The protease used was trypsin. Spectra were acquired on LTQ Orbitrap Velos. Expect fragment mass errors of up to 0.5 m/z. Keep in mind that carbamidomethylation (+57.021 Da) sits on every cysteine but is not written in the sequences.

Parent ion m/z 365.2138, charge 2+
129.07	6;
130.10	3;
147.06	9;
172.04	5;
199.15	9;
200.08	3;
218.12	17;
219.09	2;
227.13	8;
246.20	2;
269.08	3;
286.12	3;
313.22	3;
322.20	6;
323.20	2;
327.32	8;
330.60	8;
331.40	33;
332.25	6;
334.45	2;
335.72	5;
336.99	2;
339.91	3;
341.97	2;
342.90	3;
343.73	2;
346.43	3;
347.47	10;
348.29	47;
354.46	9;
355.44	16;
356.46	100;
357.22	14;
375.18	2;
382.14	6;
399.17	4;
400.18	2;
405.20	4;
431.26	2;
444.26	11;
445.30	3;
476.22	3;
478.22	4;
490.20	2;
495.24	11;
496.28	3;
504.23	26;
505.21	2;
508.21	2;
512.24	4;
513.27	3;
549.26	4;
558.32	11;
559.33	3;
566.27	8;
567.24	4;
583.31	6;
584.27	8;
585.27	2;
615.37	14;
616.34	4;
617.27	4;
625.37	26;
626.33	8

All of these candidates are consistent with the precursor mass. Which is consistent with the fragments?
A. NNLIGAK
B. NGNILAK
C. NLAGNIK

Best fit: B
b and y ions with a match: 6 for A, 11 for B and 5 for C.

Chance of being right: 0.99
Matched peaks: 129.07 is y(1)-H2O; 147.06 is y(1); 172.04 is b(2); 218.12 is y(2); 269.08 is b(3)-NH3; 286.12 is b(3); 313.22 is y(3)-H2O; 331.40 is y(3); 356.46 is precursor-H2O++; 382.14 is b(4)-NH3; 399.17 is b(4); 444.26 is y(4); 445.30 is y(4) M+1; 495.24 is b(5)-NH3; 496.28 is b(5)-NH3 M+1; 512.24 is b(5); 558.32 is y(5); 559.33 is y(5) M+1; 566.27 is b(6)-NH3; 567.24 is b(6)-NH3 M+1; 583.31 is b(6); 615.37 is y(6); 616.34 is y(6) M+1